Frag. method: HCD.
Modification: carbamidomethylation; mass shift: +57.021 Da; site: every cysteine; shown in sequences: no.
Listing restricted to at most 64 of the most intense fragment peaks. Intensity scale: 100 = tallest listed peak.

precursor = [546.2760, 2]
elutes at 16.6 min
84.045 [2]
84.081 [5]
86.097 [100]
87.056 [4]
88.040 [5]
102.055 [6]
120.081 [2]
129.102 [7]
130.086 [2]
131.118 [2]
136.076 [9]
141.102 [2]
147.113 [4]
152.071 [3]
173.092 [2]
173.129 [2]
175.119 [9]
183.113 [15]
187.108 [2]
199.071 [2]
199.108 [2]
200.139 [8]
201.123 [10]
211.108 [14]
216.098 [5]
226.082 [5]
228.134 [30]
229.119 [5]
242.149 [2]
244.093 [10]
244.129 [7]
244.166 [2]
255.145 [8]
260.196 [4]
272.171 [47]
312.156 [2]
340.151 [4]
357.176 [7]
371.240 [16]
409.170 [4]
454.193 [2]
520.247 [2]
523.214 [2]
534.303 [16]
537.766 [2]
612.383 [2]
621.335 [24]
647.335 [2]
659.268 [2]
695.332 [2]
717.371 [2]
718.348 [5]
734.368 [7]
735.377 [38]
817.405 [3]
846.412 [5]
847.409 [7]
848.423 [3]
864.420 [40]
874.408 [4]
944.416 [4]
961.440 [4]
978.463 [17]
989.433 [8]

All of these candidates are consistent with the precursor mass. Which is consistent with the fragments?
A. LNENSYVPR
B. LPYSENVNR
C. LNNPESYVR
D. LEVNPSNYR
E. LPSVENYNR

Option A: LNENSYVPR.

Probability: 99%
Peaks accounted for: 84.045 [immonium E-H2O], 86.097 [immonium L/I], 87.056 [immonium N], 102.055 [immonium E], 136.076 [immonium Y], 175.119 [y(1)], 200.139 [a(2)], 211.108 [b(2)-NH3], 216.098 [internal NE-CO], 226.082 [internal NE-H2O], 228.134 [b(2)], 244.093 [internal NE], 255.145 [y(2)-NH3], 272.171 [y(2)], 340.151 [b(3)-NH3], 357.176 [b(3)], 371.240 [y(3)], 454.193 [b(4)-NH3], 534.303 [y(4)], 537.766 [prec-NH3(2+)], 621.335 [y(5)], 717.371 [y(6)-H2O], 718.348 [y(6)-NH3], 735.377 [y(6)], 846.412 [y(7)-H2O], 864.420 [y(7)], 961.440 [y(8)-NH3], 978.463 [y(8)]